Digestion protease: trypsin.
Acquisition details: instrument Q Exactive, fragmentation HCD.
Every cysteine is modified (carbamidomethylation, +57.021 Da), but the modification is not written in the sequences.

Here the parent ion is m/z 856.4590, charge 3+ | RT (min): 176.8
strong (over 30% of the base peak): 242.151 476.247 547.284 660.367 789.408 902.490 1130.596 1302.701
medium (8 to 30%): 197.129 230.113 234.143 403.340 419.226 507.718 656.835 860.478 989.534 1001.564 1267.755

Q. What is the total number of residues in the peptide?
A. 25 amino acid residues.

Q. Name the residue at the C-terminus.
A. Residue: lysine (K).

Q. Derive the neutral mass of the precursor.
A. 2566.355 Da, calculated as (m/z − 1.00728) × 3.

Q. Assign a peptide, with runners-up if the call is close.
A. AAVYSAAILEYLTAEVLELAGNASK, high

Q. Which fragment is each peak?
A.
ion	m/z
y2	234.143
y4	419.226
y5	476.247
y6	547.284
y7	660.367
y8	789.408
y9	902.490
y10	1001.564
y11	1130.596
y13	1302.701
b3	242.151
b9	860.478
b10	989.534
y5-NH3++	230.113

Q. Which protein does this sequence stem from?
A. Histone H2A.Z (H2az1, P0C0S6), residues 51 to 75 (other genes whose proteins hold it: 1).

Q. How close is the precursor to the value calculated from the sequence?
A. Theory gives m/z 856.4583; the error is then +0.8 ppm.